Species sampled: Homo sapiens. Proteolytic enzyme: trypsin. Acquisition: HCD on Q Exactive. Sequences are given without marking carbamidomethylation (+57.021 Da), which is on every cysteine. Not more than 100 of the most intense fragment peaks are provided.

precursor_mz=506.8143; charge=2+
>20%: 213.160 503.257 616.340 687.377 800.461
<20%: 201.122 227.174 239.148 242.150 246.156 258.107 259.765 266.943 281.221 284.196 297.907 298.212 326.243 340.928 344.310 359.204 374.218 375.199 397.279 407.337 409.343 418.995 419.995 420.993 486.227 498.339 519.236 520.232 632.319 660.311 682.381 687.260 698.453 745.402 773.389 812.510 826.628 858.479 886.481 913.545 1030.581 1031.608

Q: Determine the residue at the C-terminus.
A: Leucine or isoleucine (L/I)

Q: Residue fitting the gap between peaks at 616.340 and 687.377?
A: The separation is 71.037, consistent with alanine (A) at residue mass 71.037.

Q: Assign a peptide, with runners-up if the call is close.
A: LVLAISFHL
Probability correct: 0.98

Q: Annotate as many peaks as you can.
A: int IS = 201.122, b2+ = 213.160, int VLA = 284.196, int LAI = 298.212, b3+ = 326.243, b4+ = 397.279, y4+ = 503.257, y5+ = 616.340, y6+ = 687.377, y7+ = 800.461